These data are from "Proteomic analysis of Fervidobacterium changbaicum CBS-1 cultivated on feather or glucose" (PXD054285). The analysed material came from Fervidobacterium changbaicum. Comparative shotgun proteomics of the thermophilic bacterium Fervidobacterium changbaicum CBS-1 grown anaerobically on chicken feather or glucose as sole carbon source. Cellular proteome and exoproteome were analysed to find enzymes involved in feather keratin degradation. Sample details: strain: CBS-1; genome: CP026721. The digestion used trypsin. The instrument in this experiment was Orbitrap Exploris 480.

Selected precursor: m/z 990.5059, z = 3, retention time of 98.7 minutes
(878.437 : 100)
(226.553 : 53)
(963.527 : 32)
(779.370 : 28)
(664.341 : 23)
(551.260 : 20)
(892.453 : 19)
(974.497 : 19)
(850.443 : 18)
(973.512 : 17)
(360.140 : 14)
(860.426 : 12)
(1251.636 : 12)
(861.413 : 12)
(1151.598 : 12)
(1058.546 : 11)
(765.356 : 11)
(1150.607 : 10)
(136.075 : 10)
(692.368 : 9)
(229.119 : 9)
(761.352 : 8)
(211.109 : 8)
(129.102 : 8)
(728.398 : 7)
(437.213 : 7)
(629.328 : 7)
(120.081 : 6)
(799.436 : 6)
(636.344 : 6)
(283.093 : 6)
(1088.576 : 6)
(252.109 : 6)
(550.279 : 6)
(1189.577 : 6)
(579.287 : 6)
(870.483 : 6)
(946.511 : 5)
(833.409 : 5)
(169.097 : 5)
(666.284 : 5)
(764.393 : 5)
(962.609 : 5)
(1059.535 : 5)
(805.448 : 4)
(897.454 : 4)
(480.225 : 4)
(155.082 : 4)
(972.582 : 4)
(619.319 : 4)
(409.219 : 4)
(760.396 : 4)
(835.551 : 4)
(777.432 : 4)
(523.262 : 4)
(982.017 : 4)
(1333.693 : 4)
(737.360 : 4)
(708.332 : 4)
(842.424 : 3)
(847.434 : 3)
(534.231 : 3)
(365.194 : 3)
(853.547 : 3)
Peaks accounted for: {"y7": 629.33, "y8 +V": 728.40, "y9 +A": 799.44, "y10 +A": 870.48, "y12 +GM": 1058.55, "y13 +M": 1189.58, "b9": 1088.58, "b10 +Y": 1251.64, "imm F": 120.08, "imm Y": 136.08}
ID: FVVENTREIYPGLYVMGMAAVSVGGGPR (prob. 90%)
Precursor error: +0.7 ppm
Share of listed intensity explained: 12%
Backbone bonds with an ion: 8 of 27
Measured neutral mass: 2968.496 Da